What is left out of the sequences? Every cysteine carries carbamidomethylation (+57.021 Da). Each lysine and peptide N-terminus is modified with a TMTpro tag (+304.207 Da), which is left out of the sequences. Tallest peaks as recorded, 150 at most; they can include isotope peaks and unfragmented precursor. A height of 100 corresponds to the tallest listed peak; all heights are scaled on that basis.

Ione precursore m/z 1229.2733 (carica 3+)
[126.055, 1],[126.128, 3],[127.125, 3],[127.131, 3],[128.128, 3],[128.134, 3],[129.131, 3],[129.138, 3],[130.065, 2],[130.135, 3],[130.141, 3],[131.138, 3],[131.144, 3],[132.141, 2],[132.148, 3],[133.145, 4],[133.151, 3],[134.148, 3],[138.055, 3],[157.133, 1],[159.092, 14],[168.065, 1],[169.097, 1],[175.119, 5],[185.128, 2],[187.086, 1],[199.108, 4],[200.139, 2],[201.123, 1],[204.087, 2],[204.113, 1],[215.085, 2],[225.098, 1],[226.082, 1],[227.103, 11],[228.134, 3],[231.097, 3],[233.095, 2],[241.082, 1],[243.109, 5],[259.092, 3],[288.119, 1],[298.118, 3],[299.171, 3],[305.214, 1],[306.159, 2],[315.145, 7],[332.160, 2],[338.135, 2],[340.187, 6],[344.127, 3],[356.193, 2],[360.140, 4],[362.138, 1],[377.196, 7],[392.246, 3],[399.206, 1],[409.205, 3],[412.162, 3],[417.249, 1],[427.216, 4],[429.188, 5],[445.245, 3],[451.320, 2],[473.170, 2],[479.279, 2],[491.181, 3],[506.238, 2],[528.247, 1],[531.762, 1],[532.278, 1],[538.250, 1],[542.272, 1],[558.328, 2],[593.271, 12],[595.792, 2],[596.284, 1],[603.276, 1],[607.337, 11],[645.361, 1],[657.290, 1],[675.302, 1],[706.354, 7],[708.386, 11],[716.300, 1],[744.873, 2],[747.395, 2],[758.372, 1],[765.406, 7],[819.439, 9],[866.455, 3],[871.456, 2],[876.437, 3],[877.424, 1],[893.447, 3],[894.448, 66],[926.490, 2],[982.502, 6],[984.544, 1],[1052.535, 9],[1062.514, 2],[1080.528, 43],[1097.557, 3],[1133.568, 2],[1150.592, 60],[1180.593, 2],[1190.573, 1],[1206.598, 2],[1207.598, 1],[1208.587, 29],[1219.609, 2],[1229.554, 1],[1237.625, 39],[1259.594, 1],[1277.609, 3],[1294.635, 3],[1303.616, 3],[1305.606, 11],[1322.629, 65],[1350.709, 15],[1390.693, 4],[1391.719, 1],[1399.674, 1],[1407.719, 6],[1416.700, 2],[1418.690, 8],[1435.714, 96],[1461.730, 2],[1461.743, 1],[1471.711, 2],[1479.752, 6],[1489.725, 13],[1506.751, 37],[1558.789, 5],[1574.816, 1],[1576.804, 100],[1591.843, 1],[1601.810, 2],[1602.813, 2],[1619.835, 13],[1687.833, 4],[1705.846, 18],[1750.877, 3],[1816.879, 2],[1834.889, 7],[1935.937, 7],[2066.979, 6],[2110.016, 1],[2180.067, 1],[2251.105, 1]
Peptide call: SSQTGEWQNIAIMTEEPELSPAYLISEAMR 99%
Modifications: only the fixed ones | Theoretical neutral mass: 3684.7976 Da | Protein: Gfo/Idh/MocA-like oxidoreductase domain containing 1 (Gfod1, A0ABK0L8X2) | Position in protein: 353-382 | Organism: Rattus norvegicus | Measured neutral mass: 3684.798 Da
Peak assignments: reporter (126.128), reporter (127.125), reporter (127.131), reporter (128.128), reporter (128.134), reporter (129.131), reporter (129.138), reporter (130.135), reporter (130.141), reporter (131.138), reporter (131.144), reporter (132.141), reporter (132.148), reporter (133.145), reporter (133.151), reporter (134.148), internal-IA-28 (157.133), imm W (159.092), internal-PA (169.097), y1 (175.119), internal-IA (185.128), internal-EP-28 (199.108), internal-NI-28 (200.139), internal-LS (201.123), internal-MT-18 (215.085), internal-EP (227.103), internal-NI (228.134), internal-TE (231.097), internal-MT (233.095), internal-EE-18 (241.082), internal-QN (243.109), internal-EE (259.092), internal-TGE (288.119), internal-NIA (299.171), cleaved tag (305.214), y2 (306.159), internal-WQ (315.145), internal-PAY (332.160), internal-PEL (340.187), internal-MTE-18 (344.127), internal-QNI (356.193), internal-TEE (360.140), internal-MTE (362.138), y3 (377.196), b1 (392.246), internal-PELS (427.216), internal-WQN (429.188), internal-PAYL (445.245), b2 (479.279), internal-MTEE (491.181), y4 (506.238), internal-WQNI (542.272), internal-PAYLI (558.328), y5 (593.271), b3 (607.337), internal-PAYLIS (645.361), y6 (706.354), b4 (708.386), b5-18 (747.395), b5 (765.406), y7 (819.439), a6 (866.455), b6-18 (876.437), b6-17 (877.424), b6 (894.448), y8 (982.502), a7 (1052.535), b7-18 (1062.514), b7 (1080.528), y10-17 (1133.568), y10 (1150.592), a8 (1180.593), b8-18 (1190.573), b8 (1208.587), y11-18 (1219.609), y11 (1237.625), y23-18(2+) (1294.635), b9-17 (1305.606), b9 (1322.629), y12 (1350.709), a10 (1407.719), b10-17 (1418.690), b10 (1435.714), y13-18 (1461.743), y13 (1479.752), y26(2+) (1489.725), b11 (1506.751), y14-18 (1558.789), y14 (1576.804), a12 (1591.843), b12-18 (1601.810), b12-17 (1602.813), b12 (1619.835), y15-18 (1687.833), y15 (1705.846), b13 (1750.877), y16-18 (1816.879), y16 (1834.889), y17 (1935.937), y18 (2066.979), b16 (2110.016), y19 (2180.067), y20 (2251.105)

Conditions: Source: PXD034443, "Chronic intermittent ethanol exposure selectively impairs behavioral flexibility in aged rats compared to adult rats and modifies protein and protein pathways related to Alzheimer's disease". The sample was sourced from Rattus norvegicus. Conditions of this sample: material: hippocampus; time: young adult (8 weeks old at start); tmt mix: ethanol gavage and water gavage rats; fraction: 22. Cleavage enzyme: trypsin. Analysis was carried out on Q Exactive HF.